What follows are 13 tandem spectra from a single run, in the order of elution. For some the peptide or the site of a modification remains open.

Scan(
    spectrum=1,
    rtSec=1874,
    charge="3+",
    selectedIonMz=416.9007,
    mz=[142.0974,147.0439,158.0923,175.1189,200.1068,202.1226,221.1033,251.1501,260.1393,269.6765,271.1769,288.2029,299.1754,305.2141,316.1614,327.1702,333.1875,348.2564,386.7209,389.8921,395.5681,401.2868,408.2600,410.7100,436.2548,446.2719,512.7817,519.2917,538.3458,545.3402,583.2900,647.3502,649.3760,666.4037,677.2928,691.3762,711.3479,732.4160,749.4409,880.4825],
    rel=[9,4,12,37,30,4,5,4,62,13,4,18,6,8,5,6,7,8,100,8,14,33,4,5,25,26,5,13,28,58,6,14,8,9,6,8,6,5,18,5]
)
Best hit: [TMTpro]-MM[Oxidation]QHLLR, 0.98
Matched intensity: 42% | Protein's organism: Mus musculus | Cleavage: one end was not made by the enzyme | Order not shown by the fragments: none
Marked peaks:
y1: 175.1189
y2: 288.2029
y3: 401.2868
y4: 538.3458
y4++: 269.6765
y5: 666.4037
b1: 436.2548
b2: 583.2900
b3: 711.3479
y1-NH3: 158.0923
y2-NH3: 271.1769
y5-NH3: 649.3760
y6-CH4SO: 749.4409
b2-CH4SO: 519.2917
b3-CH4SO: 647.3502
a1: 408.2600
p-CH4SO+++: 395.5681
tag ion: 305.2141

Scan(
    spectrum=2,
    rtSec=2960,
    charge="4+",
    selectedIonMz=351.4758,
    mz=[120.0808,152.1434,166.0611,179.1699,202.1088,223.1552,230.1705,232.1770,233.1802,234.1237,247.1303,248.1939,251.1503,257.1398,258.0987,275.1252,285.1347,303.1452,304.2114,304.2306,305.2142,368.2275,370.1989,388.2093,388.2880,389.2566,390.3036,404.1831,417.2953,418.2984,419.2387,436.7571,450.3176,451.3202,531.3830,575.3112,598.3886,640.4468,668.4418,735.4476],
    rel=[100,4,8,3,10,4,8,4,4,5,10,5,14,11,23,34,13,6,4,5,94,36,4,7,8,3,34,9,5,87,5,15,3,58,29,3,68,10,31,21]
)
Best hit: [TMTpro]-LIHADPK[TMTpro] picked at isotope +1, 0.90
Matched intensity: 43% | Protein's organism: Mus musculus | Order not shown by the fragments: A4-P6
Marked peaks:
y1: 451.3202
b1: 418.2984
b2: 531.3830
b3: 668.4418
a1: 390.3036
a3: 640.4468
tag ion: 305.2142

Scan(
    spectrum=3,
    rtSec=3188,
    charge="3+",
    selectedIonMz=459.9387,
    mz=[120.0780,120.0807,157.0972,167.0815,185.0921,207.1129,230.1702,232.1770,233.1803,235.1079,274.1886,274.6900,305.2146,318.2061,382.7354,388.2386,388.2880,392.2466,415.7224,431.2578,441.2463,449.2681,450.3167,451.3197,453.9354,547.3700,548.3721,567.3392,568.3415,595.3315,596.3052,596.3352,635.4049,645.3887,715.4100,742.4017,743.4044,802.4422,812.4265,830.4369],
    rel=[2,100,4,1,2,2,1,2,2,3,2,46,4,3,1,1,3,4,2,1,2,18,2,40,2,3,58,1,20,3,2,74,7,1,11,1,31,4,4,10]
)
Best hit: [TMTpro]-SGFFSPK[TMTpro], 0.99
Matched intensity: 94% | Cleavage: one end was not made by the enzyme | Order not shown by the fragments: none
Marked peaks:
y1: 451.3197
y2: 548.3721
y2++: 274.6900
y3: 635.4049
y3++: 318.2061
b1: 392.2466
b2: 449.2681
b3: 596.3352
b4: 743.4044
b5: 830.4369
y4-H2O++: 382.7354
b2-H2O: 431.2578
b5-H2O: 812.4265
a3: 568.3415
a4: 715.4100
a5: 802.4422
p-H2O+++: 453.9354
internal-SP-CO: 157.0972
internal-SP-H2O: 167.0815
internal-SP: 185.0921
internal-FS-CO: 207.1129
internal-FS: 235.1079
immonium F: 120.0807
tag ion: 305.2146

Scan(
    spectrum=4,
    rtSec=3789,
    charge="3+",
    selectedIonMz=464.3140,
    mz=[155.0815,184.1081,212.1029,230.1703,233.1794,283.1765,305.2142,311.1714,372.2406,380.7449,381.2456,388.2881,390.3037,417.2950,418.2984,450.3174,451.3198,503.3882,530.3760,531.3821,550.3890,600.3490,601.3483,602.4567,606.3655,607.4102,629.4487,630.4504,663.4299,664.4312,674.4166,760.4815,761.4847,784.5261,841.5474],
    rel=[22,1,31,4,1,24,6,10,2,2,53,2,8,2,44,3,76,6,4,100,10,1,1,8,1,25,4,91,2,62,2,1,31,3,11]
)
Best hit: [TMTpro]-LIVPGGVK[TMTpro], 0.99
Matched intensity: 91% | Cleavage: one end was not made by the enzyme | Order not shown by the fragments: none
Marked peaks:
y1: 451.3198
y2: 550.3890
y3: 607.4102
y4: 664.4312
y5: 761.4847
y5++: 381.2456
b1: 418.2984
b2: 531.3821
b3: 630.4504
b5: 784.5261
b6: 841.5474
a1: 390.3037
a2: 503.3882
a3: 602.4567
internal-PG: 155.0815
internal-PGG: 212.1029
internal-VPGG: 311.1714
tag ion: 305.2142

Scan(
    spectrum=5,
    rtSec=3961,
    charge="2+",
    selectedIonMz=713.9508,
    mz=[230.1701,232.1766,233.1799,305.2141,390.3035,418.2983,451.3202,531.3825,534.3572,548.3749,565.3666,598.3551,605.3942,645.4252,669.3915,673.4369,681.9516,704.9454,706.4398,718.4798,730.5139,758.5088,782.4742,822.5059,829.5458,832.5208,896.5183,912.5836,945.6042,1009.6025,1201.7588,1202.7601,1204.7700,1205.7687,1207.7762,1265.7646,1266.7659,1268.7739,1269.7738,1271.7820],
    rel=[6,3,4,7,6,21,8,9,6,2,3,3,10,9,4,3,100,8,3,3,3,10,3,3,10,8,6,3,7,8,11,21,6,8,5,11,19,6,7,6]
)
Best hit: [TMTpro]-LINLAM[Oxidation]K[TMTpro], 0.99
Matched intensity: 66% | Protein's organism: Mus musculus | Cleavage: one end was not made by the enzyme | Order not shown by the fragments: none
Marked peaks:
y1: 451.3202
y2: 598.3551
y3: 669.3915
y4: 782.4742
y5: 896.5183
y6: 1009.6025
b1: 418.2983
b2: 531.3825
b3: 645.4252
b4: 758.5088
b5: 829.5458
y2-CH4SO: 534.3572
y3-CH4SO: 605.3942
y4-CH4SO: 718.4798
y5-CH4SO: 832.5208
y6-CH4SO: 945.6042
b6-CH4SO: 912.5836
a1: 390.3035
a4: 730.5139
p-CH4SO++: 681.9516
p-H2O++: 704.9454
tag ion: 305.2141

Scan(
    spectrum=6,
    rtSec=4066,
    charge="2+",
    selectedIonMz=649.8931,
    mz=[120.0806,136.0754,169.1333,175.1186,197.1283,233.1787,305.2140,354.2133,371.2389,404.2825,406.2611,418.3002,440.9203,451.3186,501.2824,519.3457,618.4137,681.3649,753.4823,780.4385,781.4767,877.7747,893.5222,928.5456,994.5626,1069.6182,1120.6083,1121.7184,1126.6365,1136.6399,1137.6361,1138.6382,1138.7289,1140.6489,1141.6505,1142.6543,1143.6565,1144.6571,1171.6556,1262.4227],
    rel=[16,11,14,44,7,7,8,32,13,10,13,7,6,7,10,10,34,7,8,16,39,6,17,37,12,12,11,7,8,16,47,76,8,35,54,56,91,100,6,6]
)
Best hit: [TMTpro]-TIVYFPVR, 0.99
Matched intensity: 34% | Protein's organism: Mus musculus | Cleavage: one end was not made by the enzyme | Order not shown by the fragments: P6-V7
Marked peaks:
y1: 175.1186
y3: 371.2389
y5: 681.3649
y6: 780.4385
y7: 893.5222
b1: 406.2611
b2: 519.3457
b3: 618.4137
b4: 781.4767
b5: 928.5456
y3-NH3: 354.2133
y4-NH3: 501.2824
a4: 753.4823
immonium F: 120.0806
immonium Y: 136.0754
tag ion: 305.2140

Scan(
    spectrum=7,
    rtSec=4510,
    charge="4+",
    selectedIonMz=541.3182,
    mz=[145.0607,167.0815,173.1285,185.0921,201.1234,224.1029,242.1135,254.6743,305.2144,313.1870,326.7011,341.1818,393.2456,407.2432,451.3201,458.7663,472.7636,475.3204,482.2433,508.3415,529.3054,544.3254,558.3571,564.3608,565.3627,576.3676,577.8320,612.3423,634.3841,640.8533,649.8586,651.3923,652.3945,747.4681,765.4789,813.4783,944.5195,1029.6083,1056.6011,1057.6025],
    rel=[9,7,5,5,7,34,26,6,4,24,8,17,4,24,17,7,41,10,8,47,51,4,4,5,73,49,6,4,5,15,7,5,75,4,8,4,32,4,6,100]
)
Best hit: [TMTpro]-GLTPT[Dehydrated]GMLPSGVLSGGK[TMTpro], 0.85
Matched intensity: 74% | Protein's organism: Mus musculus | Order not shown by the fragments: G1-L2, P4-G6, P9-V12
Marked peaks:
y1: 451.3201
y2: 508.3415
y2++: 254.6743
y3: 565.3627
y4: 652.3945
y4++: 326.7011
y5: 765.4789
b2: 475.3204
b3: 576.3676
b6: 813.4783
b7: 944.5195
b8: 1057.6025
y4-H2O: 634.3841
y5-H2O: 747.4681
y9-H2O++: 544.3254
b3-H2O: 558.3571
a8: 1029.6083
internal-SG: 145.0607
internal-PS-H2O: 167.0815
internal-LS-CO: 173.1285
internal-PS: 185.0921
internal-LS: 201.1234
internal-PSG-H2O: 224.1029
internal-PSG: 242.1135
internal-PSGV: 341.1818
internal-PT[Dehydrated]GML: 482.2433
tag ion: 305.2144

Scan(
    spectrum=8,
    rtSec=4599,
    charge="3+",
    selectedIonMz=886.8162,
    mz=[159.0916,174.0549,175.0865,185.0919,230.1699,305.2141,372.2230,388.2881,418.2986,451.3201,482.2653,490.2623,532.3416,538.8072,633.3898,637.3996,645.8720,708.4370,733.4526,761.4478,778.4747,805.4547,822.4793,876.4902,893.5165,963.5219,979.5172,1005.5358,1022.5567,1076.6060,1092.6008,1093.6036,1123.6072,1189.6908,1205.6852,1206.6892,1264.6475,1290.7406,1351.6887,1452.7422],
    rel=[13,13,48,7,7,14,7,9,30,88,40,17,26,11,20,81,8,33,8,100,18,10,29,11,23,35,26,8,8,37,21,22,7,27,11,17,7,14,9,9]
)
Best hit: [TMTpro]-INTQW[Oxidation]LLTSGTTEANAWK[TMTpro], 0.90
Matched intensity: 70% | Protein's organism: Streptomyces avidinii | Order not shown by the fragments: S9-T11
Marked peaks:
y1: 451.3201
y2: 637.3996
y3: 708.4370
y4: 822.4793
y5: 893.5165
y6: 1022.5567
y7: 1123.6072
b1: 418.2986
b2: 532.3416
b3: 633.3898
b4: 761.4478
b5: 963.5219
b6: 1076.6060
b7: 1189.6908
b8: 1290.7406
y4-NH3: 805.4547
y5-NH3: 876.4902
y6-NH3: 1005.5358
y9-NH3: 1264.6475
y10-NH3: 1351.6887
y11-NH3: 1452.7422
a4: 733.4526
immonium W: 159.0916
tag ion: 305.2141

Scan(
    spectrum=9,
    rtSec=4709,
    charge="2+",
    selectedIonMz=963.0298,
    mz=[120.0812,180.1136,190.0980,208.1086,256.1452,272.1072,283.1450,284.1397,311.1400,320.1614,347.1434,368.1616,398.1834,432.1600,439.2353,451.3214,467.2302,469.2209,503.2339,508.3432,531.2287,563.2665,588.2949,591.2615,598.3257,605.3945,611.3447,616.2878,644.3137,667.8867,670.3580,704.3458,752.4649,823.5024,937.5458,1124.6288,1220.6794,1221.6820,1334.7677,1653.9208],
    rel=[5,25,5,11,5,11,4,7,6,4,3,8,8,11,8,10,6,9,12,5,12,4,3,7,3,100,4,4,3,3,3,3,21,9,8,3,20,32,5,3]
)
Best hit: [TMTpro]-AMYPDVFAQFK[TMTpro], 0.20; alternatively [TMTpro]-PFPDGLAEDIDK[TMTpro], 0.15
Marked peaks, assuming the first:
y1: 451.3214
b3: 670.3580
immonium F: 120.0812

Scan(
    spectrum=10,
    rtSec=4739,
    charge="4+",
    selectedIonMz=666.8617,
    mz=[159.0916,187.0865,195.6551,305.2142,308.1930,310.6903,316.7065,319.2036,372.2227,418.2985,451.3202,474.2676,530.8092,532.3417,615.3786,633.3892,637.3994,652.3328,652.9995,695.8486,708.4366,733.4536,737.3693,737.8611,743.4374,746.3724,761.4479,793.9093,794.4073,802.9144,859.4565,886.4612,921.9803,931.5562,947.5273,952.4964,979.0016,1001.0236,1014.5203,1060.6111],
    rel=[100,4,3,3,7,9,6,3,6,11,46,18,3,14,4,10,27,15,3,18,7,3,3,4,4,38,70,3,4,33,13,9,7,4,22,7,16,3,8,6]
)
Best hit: [TMTpro]-INTQWLLTSGTTEANAWK[TMTpro] and a sodium ion in place of a proton (+21.982 Da), position not fixed by the fragments, 0.90
Protein's organism: Streptomyces avidinii
Marked peaks:
y1: 451.3202
y2: 637.3994
y2++: 319.2036
y3: 708.4366
y9++: 652.3328
y10++: 695.8486
y11++: 746.3724
y12++: 802.9144
y13++: 859.4565
y14++: 952.4964
b1: 418.2985
b2: 532.3417
b3: 633.3892
b4: 761.4479
b5: 947.5273
b6: 1060.6111
y2-NH3++: 310.6903
y11-H2O++: 737.3693
y11-NH3++: 737.8611
y12-H2O++: 793.9093
y12-NH3++: 794.4073
b3-H2O: 615.3786
b4-H2O: 743.4374
a4: 733.4536
immonium W: 159.0916
tag ion: 305.2142

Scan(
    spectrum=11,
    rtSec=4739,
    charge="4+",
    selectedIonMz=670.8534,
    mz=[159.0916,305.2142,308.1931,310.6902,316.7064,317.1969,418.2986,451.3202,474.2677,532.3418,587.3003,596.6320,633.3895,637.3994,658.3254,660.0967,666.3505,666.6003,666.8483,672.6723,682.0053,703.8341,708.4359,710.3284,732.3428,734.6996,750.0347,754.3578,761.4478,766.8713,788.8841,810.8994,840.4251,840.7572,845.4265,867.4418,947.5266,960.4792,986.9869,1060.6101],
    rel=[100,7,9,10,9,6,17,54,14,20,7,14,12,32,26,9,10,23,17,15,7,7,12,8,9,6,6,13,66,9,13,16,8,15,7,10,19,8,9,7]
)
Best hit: [TMTpro]-INTQWLLTSGTTEANAWK[TMTpro] with a calcium ion in place of two protons (+37.947 Da) (unlocalised), 0.90
Protein's organism: Streptomyces avidinii
Marked peaks:
y1: 451.3202
y2: 637.3994
y3: 708.4359
y10++: 703.8341
y11++: 754.3578
y12++: 810.8994
y13++: 867.4418
y14++: 960.4792
b1: 418.2986
b2: 532.3418
b3: 633.3895
b4: 761.4478
b5: 947.5266
b6: 1060.6101
y2-NH3++: 310.6902
p-H2O++++: 666.3505
p-NH3++++: 666.6003
immonium W: 159.0916
tag ion: 305.2142
p-NH3++++ isotope: 666.8483

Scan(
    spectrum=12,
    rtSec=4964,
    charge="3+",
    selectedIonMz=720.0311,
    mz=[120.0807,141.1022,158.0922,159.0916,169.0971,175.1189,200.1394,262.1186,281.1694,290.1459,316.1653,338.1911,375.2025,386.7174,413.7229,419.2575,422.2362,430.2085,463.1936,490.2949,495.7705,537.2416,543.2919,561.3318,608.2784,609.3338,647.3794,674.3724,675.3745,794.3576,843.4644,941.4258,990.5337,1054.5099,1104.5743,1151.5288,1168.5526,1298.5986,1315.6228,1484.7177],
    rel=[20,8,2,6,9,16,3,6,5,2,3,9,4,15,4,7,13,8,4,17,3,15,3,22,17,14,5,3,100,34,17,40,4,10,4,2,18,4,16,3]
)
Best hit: [TMTpro]-DTGPPAFYRSNSDNRR picked at isotope +1, 0.55; alternatively [TMTpro]-GGM[Oxidation]PNRGNYNQNFRGR, 0.05
Marked peaks, assuming the first:
y1: 175.1189
b4: 675.3745
b6: 843.4644
b7: 990.5337
y1-NH3: 158.0922
internal-PAF: 316.1653
immonium F: 120.0807

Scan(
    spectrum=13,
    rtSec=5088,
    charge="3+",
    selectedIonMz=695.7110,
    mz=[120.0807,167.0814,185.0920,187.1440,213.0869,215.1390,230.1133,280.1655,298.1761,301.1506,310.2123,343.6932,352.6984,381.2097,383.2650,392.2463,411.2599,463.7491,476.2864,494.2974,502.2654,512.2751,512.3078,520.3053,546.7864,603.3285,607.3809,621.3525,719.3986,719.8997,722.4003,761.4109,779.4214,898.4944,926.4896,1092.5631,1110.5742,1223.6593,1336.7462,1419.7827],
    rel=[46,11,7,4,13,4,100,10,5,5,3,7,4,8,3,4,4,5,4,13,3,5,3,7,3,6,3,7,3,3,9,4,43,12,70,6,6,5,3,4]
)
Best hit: [TMTpro]-SQTTGFPSLITIFSAPN, 0.99
Matched intensity: 85% | Cleavage: one end was not made by the enzyme | Order not shown by the fragments: P7-S8, T11-S14, P16-N17
Marked peaks:
y2: 230.1133
y3: 301.1506
b1: 392.2463
b2: 520.3053
b3: 621.3525
b4: 722.4003
b5: 779.4214
b6: 926.4896
b8: 1110.5742
b9: 1223.6593
b10: 1336.7462
y2-NH3: 213.0869
b5-H2O: 761.4109
b8-H2O: 1092.5631
b11-H2O: 1419.7827
a6: 898.4944
internal-PS-H2O: 167.0814
internal-PS: 185.0920
internal-IT-CO: 187.1440
internal-IT: 215.1390
internal-PSL-H2O: 280.1655
internal-PSL: 298.1761
internal-PSLI: 411.2599
internal-PSLIT: 512.3078
immonium F: 120.0807

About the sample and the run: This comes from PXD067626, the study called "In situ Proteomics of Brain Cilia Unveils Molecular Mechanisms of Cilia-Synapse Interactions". Material from Mus musculus was analysed. Proteolytic enzyme: trypsin. Fragmented by HCD.